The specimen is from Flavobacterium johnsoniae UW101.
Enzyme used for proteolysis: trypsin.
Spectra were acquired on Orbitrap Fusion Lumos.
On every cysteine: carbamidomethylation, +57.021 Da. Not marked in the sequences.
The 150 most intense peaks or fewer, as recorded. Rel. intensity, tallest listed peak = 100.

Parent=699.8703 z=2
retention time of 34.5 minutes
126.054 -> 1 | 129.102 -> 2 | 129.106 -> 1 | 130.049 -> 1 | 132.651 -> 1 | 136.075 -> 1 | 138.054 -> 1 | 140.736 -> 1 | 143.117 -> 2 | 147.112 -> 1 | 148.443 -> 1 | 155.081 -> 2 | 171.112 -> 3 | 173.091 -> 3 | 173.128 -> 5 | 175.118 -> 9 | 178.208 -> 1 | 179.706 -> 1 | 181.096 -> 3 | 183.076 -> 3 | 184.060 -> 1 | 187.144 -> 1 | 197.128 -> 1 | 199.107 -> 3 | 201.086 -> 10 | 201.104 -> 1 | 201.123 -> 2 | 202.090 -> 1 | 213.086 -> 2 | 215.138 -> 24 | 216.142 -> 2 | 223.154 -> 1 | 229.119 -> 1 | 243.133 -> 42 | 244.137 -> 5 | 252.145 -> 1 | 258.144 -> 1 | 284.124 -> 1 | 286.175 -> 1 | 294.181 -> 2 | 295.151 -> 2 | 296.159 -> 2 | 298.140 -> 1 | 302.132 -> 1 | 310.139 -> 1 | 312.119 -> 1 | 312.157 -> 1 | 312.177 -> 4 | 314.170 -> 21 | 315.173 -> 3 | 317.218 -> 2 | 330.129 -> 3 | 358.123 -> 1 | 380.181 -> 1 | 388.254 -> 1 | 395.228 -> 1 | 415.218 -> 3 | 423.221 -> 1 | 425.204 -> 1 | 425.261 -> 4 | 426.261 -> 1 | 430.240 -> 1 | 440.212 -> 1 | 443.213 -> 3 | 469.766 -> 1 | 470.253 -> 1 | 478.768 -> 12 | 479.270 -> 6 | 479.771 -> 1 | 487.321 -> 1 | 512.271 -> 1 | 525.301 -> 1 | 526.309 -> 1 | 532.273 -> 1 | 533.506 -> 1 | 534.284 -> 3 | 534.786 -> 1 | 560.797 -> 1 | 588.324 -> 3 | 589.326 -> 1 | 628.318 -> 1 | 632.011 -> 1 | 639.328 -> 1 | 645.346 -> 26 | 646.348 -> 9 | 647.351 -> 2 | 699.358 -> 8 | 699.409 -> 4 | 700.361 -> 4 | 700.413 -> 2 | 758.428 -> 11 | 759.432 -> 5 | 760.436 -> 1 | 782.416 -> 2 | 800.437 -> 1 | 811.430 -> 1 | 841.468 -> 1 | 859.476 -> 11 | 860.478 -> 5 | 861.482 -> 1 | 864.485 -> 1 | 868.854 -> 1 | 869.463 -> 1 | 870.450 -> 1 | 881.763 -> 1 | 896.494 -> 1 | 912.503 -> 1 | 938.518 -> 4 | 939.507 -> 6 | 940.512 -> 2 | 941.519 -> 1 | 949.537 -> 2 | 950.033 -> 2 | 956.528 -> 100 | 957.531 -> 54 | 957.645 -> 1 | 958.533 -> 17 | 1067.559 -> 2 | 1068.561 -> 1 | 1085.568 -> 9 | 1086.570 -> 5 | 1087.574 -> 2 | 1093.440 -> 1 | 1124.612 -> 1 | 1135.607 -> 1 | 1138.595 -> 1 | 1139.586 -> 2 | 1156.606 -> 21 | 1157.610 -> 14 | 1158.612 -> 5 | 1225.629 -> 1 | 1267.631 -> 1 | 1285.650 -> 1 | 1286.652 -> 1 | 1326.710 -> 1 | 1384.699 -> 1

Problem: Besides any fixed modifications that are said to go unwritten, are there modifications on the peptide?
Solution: No, none to report.

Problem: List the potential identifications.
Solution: LEAEPTIGYIHR, 99%

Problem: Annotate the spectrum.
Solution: 175.118: y1, 312.177: y2, 425.261: y3, 588.324: y4, 645.346: y5, 758.428: y6, 859.476: y7, 430.240: y7^2, 956.528: y8, 478.768: y8^2, 1085.568: y9, 1156.606: y10, 1285.650: y11, 243.133: b2, 314.170: b3, 443.213: b4, 295.151: y2-17, 628.318: y5-17, 841.468: y7-18, 938.518: y8-18, 939.507: y8-17, 469.766: y8-18^2, 470.253: y8-17^2, 1067.559: y9-18, 534.284: y9-18^2, 1138.595: y10-18, 1139.586: y10-17, 1267.631: y11-18, 296.159: b3-18, 425.204: b4-18, 215.138: a2, 286.175: a3, 415.218: a4, 143.117: int(IG-28), 171.112: int(IG), 173.091: int(EA-28), 181.096: int(PT-18), 183.076: int(EA-18), 199.107: int(PT), 201.086: int(EA), 298.140: int(AEP), 312.119: int(EAE-18), 330.129: int(EAE), 532.273: int(PTIGY), 136.075: Imm-Y, 202.090: int(EA) isotope, 216.142: a2 isotope, 244.137: b2 isotope, 315.173: b3 isotope, 426.261: y3 isotope, 479.270: y8^2 isotope, 479.771: y8^2 2nd isotope, 534.786: y9-18^2 isotope, 589.326: y4 isotope, 646.348: y5 isotope, 647.351: y5 2nd isotope, 759.432: y6 isotope, 760.436: y6 2nd isotope, 860.478: y7 isotope, 861.482: y7 2nd isotope, 940.512: y8-17 isotope, 941.519: y8-17 2nd isotope, 957.531: y8 isotope, 958.533: y8 2nd isotope, 1068.561: y9-18 isotope, 1086.570: y9 isotope, 1087.574: y9 2nd isotope, 1157.610: y10 isotope, 1158.612: y10 2nd isotope, 1286.652: y11 isotope